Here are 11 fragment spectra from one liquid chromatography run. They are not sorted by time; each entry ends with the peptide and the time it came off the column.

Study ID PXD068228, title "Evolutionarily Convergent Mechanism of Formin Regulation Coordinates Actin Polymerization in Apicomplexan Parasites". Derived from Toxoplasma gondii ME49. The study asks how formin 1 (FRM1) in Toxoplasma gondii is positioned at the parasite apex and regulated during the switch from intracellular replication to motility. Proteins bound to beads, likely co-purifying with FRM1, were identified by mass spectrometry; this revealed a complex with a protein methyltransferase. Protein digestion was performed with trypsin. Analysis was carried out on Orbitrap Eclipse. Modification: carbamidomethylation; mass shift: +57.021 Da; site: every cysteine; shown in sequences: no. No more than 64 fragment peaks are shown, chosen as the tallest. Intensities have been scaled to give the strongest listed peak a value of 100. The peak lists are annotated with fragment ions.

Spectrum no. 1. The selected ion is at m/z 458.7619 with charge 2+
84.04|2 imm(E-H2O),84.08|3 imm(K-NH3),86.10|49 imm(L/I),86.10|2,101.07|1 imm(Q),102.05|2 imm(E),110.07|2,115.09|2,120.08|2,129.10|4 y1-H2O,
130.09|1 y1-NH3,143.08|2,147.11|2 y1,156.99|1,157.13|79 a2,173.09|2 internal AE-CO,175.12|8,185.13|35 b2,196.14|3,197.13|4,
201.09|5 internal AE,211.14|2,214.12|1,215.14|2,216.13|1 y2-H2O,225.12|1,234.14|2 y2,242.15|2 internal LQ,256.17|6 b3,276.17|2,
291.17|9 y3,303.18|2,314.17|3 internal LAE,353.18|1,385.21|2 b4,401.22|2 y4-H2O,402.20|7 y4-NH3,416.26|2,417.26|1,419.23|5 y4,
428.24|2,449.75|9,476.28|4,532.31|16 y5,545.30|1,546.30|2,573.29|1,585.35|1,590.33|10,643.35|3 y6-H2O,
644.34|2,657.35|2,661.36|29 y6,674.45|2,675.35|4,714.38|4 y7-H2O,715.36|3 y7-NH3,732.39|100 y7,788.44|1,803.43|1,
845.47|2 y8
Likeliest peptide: ALAELQGSK (probable)
tR = 20.4 min

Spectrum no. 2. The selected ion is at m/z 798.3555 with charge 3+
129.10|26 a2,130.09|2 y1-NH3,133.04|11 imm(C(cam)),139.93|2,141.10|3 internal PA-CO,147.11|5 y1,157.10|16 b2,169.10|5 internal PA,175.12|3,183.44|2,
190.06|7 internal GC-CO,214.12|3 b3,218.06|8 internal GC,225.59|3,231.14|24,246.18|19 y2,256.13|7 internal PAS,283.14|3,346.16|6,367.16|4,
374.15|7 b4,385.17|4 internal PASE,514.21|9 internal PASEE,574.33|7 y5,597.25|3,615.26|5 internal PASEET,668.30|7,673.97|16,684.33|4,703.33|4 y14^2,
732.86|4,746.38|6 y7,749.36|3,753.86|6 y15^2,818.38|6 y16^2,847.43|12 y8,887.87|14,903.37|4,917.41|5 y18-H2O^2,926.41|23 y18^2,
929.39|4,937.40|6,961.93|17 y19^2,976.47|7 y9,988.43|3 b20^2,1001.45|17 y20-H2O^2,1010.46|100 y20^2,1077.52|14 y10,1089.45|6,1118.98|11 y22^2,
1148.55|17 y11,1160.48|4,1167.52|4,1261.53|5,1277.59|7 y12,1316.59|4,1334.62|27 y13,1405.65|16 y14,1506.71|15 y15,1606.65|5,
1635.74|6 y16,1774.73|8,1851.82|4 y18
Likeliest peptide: GVGCPASEETAGEATETGDRGDVK (secure)
tR = 28.9 min

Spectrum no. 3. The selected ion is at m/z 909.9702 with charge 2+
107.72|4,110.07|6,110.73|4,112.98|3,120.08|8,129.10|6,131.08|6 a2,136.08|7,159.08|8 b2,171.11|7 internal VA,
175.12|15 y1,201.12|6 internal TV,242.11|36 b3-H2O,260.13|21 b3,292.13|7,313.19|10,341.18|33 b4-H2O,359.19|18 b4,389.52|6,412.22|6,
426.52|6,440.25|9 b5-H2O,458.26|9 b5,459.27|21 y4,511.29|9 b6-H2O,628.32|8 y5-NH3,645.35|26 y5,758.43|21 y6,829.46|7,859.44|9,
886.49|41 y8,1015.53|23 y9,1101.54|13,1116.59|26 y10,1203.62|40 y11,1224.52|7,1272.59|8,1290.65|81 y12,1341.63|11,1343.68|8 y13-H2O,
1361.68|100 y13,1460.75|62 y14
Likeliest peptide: SATVVASSTEGALWGVQR (secure)
tR = 70.3 min

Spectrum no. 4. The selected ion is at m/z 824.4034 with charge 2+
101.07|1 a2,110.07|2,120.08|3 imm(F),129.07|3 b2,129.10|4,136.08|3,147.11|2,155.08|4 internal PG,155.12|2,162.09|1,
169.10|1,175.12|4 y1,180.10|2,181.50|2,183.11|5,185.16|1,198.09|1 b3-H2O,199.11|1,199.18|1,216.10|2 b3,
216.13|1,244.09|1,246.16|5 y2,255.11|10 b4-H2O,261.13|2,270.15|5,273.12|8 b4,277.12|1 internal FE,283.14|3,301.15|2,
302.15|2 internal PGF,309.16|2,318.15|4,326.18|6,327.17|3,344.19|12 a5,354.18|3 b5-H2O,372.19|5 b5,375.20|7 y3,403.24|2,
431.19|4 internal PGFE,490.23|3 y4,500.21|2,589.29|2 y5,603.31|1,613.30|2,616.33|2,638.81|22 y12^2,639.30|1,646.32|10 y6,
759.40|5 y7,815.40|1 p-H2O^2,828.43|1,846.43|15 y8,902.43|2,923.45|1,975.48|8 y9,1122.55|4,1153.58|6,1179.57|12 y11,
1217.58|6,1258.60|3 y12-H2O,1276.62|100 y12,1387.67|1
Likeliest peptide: GASGVPGFESLGVDEAR (secure)
tR = 73.1 min

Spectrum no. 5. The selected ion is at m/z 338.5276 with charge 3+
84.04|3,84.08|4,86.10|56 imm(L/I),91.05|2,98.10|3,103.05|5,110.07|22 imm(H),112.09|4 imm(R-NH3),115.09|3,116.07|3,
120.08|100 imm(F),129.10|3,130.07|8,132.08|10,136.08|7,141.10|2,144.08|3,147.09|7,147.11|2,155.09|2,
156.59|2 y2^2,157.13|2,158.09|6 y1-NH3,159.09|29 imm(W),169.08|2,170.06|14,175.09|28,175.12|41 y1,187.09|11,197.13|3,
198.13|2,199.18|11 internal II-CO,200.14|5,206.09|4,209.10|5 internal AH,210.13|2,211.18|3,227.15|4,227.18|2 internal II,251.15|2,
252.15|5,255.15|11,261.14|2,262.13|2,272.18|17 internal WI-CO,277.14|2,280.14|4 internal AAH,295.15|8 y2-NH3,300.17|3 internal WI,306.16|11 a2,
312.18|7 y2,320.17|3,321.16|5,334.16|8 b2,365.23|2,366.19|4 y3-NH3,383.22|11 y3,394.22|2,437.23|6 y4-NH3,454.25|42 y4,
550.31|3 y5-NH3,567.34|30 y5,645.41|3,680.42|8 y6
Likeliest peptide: FWIIAAHR (secure)
tR = 57.3 min

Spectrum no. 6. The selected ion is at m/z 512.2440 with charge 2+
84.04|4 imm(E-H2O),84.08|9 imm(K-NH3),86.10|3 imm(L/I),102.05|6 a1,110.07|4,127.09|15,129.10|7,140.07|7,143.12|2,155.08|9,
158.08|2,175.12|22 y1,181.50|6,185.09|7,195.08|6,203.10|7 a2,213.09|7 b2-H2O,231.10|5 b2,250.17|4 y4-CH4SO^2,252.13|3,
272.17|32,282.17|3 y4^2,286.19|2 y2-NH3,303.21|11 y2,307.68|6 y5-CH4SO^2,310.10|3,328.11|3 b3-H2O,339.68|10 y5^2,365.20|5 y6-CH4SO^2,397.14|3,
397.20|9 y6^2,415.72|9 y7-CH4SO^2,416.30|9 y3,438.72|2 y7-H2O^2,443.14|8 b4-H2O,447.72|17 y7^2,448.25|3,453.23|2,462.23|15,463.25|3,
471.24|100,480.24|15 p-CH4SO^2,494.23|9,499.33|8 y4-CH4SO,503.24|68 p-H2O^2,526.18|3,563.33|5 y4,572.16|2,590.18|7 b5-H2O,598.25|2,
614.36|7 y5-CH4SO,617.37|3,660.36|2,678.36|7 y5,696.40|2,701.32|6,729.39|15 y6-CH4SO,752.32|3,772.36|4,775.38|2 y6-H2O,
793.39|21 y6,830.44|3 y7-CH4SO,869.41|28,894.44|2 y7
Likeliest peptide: ETDDM(ox)IKR (secure)
tR = 10.7 min

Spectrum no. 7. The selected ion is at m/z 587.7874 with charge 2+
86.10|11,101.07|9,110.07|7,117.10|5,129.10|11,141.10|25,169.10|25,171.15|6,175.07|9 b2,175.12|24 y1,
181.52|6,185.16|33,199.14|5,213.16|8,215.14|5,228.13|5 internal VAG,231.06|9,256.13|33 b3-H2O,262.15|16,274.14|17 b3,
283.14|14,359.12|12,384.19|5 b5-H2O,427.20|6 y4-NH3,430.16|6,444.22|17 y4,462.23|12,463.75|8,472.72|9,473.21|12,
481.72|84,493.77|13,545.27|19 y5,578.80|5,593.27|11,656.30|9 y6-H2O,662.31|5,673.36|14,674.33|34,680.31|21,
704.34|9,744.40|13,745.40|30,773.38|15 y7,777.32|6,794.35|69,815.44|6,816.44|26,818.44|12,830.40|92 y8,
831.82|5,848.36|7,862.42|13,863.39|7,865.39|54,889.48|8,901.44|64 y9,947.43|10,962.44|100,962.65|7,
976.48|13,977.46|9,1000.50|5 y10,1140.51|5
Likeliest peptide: SSVAGVETPGDR (secure)
tR = 25.1 min

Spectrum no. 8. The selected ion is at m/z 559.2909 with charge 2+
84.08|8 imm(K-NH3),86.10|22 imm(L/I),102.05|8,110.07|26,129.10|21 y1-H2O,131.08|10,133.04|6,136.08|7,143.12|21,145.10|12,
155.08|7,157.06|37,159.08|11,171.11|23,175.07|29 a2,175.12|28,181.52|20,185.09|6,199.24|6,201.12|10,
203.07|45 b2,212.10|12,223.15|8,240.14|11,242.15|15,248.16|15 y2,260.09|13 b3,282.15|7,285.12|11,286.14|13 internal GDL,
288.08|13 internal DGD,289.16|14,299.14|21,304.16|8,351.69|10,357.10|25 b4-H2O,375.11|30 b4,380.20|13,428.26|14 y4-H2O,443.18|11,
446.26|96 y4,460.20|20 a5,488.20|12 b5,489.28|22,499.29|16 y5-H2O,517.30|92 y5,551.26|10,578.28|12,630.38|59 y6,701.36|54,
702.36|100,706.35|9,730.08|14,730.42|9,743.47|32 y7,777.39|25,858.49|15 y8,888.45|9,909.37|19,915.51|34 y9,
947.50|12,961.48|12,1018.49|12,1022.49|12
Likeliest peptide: SDGDLIAPTTK (secure)
tR = 31.0 min

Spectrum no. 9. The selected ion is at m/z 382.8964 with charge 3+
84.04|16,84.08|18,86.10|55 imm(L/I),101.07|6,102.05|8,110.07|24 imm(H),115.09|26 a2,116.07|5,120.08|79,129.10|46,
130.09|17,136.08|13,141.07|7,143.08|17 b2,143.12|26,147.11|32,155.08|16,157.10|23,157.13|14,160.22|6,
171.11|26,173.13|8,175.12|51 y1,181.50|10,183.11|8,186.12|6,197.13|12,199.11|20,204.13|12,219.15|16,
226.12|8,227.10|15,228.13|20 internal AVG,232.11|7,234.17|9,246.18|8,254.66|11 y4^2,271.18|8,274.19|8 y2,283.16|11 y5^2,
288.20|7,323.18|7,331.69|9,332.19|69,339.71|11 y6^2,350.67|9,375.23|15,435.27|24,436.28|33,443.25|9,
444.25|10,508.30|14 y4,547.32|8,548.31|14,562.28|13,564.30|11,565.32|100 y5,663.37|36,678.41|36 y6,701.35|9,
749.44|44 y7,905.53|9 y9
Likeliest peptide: AAVGVALGPHVR (secure)
tR = 33.4 min

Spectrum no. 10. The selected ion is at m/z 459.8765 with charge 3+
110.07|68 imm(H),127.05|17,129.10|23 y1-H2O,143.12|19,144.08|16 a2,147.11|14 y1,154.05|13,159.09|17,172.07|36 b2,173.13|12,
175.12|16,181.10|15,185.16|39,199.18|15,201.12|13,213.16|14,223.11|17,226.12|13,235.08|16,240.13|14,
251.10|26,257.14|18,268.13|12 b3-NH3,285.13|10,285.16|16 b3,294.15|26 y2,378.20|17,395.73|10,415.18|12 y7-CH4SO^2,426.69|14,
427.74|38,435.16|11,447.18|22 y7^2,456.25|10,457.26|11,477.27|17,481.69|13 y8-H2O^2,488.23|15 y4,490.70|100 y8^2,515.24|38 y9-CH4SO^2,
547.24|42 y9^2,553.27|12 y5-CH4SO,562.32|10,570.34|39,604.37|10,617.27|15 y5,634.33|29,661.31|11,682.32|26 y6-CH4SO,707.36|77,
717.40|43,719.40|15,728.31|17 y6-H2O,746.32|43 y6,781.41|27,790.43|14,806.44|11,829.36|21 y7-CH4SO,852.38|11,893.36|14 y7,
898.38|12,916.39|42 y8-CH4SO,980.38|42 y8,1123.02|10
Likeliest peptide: NGLISM(ox)EEGHM(ox)K (secure)
tR = 16.4 min

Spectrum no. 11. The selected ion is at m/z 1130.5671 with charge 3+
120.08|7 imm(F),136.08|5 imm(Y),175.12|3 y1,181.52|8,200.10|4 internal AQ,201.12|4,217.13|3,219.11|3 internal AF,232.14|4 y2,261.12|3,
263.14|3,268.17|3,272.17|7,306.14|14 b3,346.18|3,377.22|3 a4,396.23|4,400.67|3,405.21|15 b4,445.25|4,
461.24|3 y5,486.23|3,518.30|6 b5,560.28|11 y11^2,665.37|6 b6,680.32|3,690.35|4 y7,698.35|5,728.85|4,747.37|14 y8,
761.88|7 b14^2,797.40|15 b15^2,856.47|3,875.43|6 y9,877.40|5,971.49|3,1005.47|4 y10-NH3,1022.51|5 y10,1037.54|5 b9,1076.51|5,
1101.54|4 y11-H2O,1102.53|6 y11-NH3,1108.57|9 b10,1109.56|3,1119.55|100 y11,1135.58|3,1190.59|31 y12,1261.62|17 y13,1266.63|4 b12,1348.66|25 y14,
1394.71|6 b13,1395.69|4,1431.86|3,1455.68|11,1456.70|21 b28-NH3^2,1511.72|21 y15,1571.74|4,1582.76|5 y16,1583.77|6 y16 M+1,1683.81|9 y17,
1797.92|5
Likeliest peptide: SAFVIFKDEASAQQALTAYSAAPFQGTQSAAGR (secure)
tR = 96.2 min